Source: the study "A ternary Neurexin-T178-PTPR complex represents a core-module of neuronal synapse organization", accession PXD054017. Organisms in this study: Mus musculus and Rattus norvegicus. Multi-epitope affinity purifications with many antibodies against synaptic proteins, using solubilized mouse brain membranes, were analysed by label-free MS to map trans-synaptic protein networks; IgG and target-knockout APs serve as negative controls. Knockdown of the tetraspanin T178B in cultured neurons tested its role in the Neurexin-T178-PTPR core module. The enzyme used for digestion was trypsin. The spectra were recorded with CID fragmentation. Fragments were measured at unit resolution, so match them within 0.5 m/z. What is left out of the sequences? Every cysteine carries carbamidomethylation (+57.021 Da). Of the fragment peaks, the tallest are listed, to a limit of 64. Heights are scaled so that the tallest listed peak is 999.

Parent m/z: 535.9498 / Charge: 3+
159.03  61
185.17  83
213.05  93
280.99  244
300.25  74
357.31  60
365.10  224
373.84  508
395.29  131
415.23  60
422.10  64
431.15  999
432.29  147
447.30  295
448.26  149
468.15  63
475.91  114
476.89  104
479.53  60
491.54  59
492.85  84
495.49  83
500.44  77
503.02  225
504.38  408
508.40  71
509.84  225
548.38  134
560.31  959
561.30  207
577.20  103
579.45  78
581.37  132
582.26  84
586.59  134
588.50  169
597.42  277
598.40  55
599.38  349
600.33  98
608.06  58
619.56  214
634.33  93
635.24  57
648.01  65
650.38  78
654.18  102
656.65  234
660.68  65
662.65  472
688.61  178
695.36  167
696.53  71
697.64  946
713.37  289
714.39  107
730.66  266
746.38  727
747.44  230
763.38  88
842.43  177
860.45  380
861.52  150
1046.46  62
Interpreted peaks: 431.15: y(4) or b(9)++, 560.31: y(5), 697.64: y(13)++, 746.38: y(6), 373.84: y(6)++, 504.38: y(9)++, 860.45: b(9), 599.38: b(6), 447.30: y(7)++, 713.37: b(8), 597.42: y(11)++, 730.66: b(14)++, 747.44: y(6) isotope, 561.30: y(5) isotope, 842.43: b(9)-H2O, 588.50: b(11)++ or y(11)-H2O++, 695.36: b(8)-H2O, 861.52: b(9) isotope, 581.37: b(6)-H2O, 395.29: b(4)-H2O, 475.91: y(8)++, 714.39: b(8) isotope, 654.18: y(12)++, 600.33: b(6) isotope, 213.05: b(2), 185.17: a(2), 579.45: b(11)-H2O++, 300.25: b(3), 696.53: b(8)-H2O isotope, 1046.46: b(10), 159.03: W immonium
Assignment: VLSIGEGGFWEGQVK (very high)
Modified residues: none
Molecular formula: C74H112N18O22
Theoretical neutral mass: 1604.8199 Da
Backbone bonds with an ion: 9 of 14
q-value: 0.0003
Residues the ladder does not order: V1-L2, G5-E6, E11-V14